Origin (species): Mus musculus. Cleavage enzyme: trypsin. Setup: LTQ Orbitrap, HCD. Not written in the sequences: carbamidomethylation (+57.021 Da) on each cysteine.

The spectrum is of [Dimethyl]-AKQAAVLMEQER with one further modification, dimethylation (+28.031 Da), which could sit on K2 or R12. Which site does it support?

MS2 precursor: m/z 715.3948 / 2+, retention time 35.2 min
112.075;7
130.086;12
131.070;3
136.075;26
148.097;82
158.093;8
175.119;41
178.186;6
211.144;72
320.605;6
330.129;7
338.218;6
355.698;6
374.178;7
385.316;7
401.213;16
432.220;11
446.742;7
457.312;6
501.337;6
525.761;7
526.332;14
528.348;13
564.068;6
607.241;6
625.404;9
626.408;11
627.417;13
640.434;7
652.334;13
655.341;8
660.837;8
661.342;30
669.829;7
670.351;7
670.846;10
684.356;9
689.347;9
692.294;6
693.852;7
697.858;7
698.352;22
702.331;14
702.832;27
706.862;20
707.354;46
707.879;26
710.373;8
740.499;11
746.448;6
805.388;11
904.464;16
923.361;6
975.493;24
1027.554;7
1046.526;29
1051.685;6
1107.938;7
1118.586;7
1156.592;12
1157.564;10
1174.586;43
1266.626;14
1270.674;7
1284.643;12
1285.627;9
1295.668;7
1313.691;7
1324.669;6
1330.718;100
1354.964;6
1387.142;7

The ions y1 at 175.119, y9 at 1046.526 and y10 at 1174.586 fit K2 and not R12. The modification sits at K2, so the peptide is [Dimethyl]-AK[Dimethyl]QAAVLMEQER.

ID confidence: high, 90%
Peaks accounted for: 1330.718: y11, 1174.586: y10, 175.119: y1, 1046.526: y9, 975.493: y8, 904.464: y7, 526.332: b5, 1156.592: y10-H2O, 805.388: y6, 432.220: y3, 1157.564: y10-NH3, 625.404: b6, 158.093: y1-NH3, 1313.691: y11-NH3